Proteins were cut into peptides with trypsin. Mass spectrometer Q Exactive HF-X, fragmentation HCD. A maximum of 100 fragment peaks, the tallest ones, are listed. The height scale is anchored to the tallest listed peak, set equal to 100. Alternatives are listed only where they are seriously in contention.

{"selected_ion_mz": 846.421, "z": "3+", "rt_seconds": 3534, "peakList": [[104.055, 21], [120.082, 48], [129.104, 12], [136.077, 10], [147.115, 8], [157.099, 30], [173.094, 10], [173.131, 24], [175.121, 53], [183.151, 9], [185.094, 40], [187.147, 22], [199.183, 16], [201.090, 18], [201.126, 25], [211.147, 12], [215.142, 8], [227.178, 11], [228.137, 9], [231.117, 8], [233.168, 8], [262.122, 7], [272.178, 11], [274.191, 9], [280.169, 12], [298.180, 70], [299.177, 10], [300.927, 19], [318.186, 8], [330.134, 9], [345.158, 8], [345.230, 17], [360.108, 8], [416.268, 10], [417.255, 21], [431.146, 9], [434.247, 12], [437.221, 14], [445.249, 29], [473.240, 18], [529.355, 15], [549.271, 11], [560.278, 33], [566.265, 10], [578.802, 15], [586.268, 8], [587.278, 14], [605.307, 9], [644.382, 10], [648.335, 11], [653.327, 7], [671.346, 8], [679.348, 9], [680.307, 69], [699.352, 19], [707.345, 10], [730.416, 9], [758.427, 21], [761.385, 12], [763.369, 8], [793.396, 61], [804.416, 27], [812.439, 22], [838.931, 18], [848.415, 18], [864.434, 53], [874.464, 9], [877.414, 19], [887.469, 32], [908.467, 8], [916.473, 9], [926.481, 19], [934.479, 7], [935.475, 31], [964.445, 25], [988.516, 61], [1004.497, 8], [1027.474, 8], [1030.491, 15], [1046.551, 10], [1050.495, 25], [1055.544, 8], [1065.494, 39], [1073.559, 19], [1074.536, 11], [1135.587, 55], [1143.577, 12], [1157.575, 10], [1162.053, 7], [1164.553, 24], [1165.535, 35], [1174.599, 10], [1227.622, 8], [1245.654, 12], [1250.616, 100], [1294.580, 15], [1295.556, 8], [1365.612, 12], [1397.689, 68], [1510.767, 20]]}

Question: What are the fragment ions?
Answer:
immonium M: 104.055
immonium F: 120.082
a_2: 173.131
y_1: 175.121
b_2: 201.126
y_4: 434.247
y_5: 549.271
y_6: 648.335
b_6-H2O: 653.327
b_6: 671.346
y_7: 763.369
y_8: 877.414
y_9: 964.445
b_9: 1030.491
y_10: 1065.494
b_10: 1143.577
y_11: 1164.553

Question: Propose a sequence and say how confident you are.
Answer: TVLNENPDFIMVVTSNDVDTASR
Probability correct: 0.99
Looks chimeric with: EGVYHIINFTAEDDAAINEFDR (3+, m/z 847.07): y_3 437.221, y_4 566.265, b_5 586.268, y_5 680.307, b_6 699.352, y_6 793.396, b_7 812.439, y_7 864.434, b_8 926.481, y_8 935.475, y_9 1050.495, b_9 1073.559, b_10 1174.599, y_12 1365.612